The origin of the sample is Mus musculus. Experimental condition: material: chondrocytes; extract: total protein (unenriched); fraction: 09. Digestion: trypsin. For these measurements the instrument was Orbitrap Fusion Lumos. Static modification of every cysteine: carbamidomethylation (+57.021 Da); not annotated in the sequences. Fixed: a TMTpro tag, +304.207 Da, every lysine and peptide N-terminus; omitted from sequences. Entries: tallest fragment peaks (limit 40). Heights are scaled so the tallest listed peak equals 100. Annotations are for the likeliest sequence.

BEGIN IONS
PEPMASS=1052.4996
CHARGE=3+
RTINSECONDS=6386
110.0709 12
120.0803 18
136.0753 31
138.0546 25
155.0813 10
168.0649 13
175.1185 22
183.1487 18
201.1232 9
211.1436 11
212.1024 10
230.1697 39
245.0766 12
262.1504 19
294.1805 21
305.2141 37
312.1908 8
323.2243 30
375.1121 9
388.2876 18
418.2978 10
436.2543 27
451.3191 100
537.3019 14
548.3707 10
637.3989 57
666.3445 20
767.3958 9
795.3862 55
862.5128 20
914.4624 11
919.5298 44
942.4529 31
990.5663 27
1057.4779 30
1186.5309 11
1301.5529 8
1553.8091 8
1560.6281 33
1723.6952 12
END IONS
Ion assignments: {"451.3191": "y1", "637.3989": "y2", "862.5128": "y4", "919.5298": "y5", "990.5663": "y6", "436.2543": "b1", "537.3019": "b2", "666.3445": "b3", "795.3862": "b4", "942.4529": "b5", "1057.4779": "b6", "1186.5309": "b7", "1301.5529": "b8", "1560.6281": "b11", "1723.6952": "b12", "767.3958": "a4", "914.4624": "a5", "155.0813": "internal GP", "183.1487": "internal PL-CO", "211.1436": "internal PL", "245.0766": "internal DE", "294.1805": "internal PLT-H2O", "312.1908": "internal PLT", "375.1121": "internal DSGD", "120.0803": "F immonium", "136.0753": "Y immonium", "305.2141": "tag ion"}
Match: MTEEFDEDSGDYPLTMAGPQWK
Confidence: confident, 99%
Modified residues: only the fixed ones; Molecular formula: C127[13C]14H209N27[15N]4O46S2; Precursor error: +0.3 ppm; Share of listed intensity explained: 75%; Cleavages seen: 15 of 21; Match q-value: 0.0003; Protein match: Cohesin subunit SA-2 (Stag2, O35638); Position in protein: 148-169; Neutral mass: 3154.477 Da